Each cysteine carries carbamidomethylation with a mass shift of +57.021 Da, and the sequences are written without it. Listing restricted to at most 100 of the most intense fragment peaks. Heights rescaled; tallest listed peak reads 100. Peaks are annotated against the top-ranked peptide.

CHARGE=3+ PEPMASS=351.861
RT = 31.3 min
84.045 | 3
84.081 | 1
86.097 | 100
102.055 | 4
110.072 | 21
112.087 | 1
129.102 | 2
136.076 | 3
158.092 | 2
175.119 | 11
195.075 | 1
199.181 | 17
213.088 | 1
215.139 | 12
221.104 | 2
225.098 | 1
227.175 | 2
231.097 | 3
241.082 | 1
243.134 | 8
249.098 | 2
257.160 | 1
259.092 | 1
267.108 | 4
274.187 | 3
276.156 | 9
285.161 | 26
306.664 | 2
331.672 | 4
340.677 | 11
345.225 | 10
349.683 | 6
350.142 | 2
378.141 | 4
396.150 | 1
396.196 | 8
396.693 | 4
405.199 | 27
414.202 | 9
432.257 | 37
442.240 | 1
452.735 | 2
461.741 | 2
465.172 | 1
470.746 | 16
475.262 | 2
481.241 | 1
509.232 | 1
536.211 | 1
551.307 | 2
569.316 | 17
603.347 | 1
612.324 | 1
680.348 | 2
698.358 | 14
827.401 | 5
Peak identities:
86.097 immonium L/I
432.257 y4
405.199 y7-H2O^2
285.161 y5^2
110.072 immonium H
569.316 y5
199.181 a2
470.746 y8^2
698.358 y6
215.139 internal LE-CO
175.119 y1
340.677 y6-H2O^2
345.225 y3
414.202 y7^2
276.156 y5-H2O^2
243.134 internal LE
349.683 y6^2
827.401 y7
378.141 internal EEH-H2O
102.055 immonium E
267.108 internal EH
274.187 y2
231.097 internal EE-CO
84.045 immonium E-H2O
461.741 y8-H2O^2
249.098 internal EH-H2O
680.348 y6-H2O
158.092 y1-NH3
227.175 b2
551.307 y5-H2O
225.098 internal HS
259.092 internal EE
257.160 y2-NH3
241.082 internal EE-H2O
396.150 internal EEH
509.232 internal LEEH
112.087 immonium R-NH3
First choice: LLEEHSAVR
Estimated probability: 0.99
Next best: n/a
Modifications: none; Explained intensity: 91%

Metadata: The sample under study is from Segatella baroniae B14. Prevotella bryantii B14 was grown anaerobically with or without monensin (ethanol vehicle control) and sampled over 72 h for label-free proteomics. The design compares monensin-treated and control cultures across time points, with triplicate cultures. The sample: strain: B14; material: cells; medium: M2-B. Enzymatic digestion was performed using trypsin. Spectra were recorded on Q Exactive HF using HCD fragmentation.